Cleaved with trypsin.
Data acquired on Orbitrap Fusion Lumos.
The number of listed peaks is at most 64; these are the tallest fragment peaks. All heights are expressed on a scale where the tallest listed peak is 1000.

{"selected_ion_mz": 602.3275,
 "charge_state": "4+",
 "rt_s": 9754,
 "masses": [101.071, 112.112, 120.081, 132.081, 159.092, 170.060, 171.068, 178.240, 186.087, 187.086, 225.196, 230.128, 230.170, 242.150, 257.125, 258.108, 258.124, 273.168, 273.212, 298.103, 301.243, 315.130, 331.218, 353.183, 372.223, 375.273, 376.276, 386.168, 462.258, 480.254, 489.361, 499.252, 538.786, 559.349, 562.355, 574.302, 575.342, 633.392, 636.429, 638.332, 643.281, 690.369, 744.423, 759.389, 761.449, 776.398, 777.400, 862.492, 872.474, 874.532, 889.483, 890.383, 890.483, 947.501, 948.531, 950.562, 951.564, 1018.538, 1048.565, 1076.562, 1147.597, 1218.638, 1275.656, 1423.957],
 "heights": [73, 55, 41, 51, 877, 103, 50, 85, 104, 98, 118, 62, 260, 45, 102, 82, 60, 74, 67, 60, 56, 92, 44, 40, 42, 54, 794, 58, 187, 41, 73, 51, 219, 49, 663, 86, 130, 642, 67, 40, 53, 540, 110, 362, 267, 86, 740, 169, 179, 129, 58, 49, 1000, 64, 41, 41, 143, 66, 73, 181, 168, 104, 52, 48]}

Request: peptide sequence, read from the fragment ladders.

A precursor at m/z 602.3275 with charge 4+ means a neutral mass of 2405.281 Da.

y series read C-terminus first; origin at water plus a proton (19.018):
y1 376.276: +357.258 = K(+229.16)
y2 562.355: +186.079 = W
y3 633.392: +71.037 = A
y4 761.449: +128.057 = Q
y5 874.532: +113.083 = L/I
From the last y ion to the intact peptide (MH+): 1531.76 = an unresolved gap

From a start of one proton (1.007), the b ions read from the N-terminal end:
b1 331.218: +330.211 = T with the terminal +229.16
b2 462.258: +131.040 = M
b3 575.342: +113.084 = L/I
b4 690.369: +115.027 = D
b5 777.400: +87.031 = S
b6 890.483: +113.083 = L/I
b7 1076.562: +186.079 = W
b8 1147.597: +71.035 = A
b9 1218.638: +71.041 = A
b10 1275.656: +57.018 = G

Joining the ladders at b 1275.656 and y 874.532: 257.11 = a gap that could be A + W, or E + Q

Result: [TMT6plex]-TMLDSLWAAG<257.11>LQAWK[TMT6plex], incomplete where a mass is shown. Any L could be I.

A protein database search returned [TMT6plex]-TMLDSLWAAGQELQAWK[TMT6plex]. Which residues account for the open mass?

257.11 Da is QE, whose residues add up to 257.101.
Calculated mass 2405.282 Da; observed 2405.281 Da.

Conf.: secure, 99%
What each peak is: 101.071 immonium Q | 159.092 immonium W | 186.087 GQ internal | 230.128 WA-CO internal | 230.170 intact tag | 242.150 LQ internal | 257.125 AGQ internal | 258.108 QE internal | 258.124 WA internal | 273.168 y2-NH3^2+ | 315.130 GQE internal | 331.218 b1 | 376.276 y1 | 386.168 AGQE internal | 462.258 b2 | 499.252 QELQ internal | 562.355 y2 | 575.342 b3 | 633.392 y3 | 690.369 b4 | 744.423 y4-NH3 | 759.389 b5-H2O | 761.449 y4 | 777.400 b5 | 862.492 a6 | 872.474 b6-H2O | 874.532 y5 | 890.483 b6 | 1048.565 a7 | 1076.562 b7 | 1147.597 b8 | 1218.638 b9 | 1275.656 b10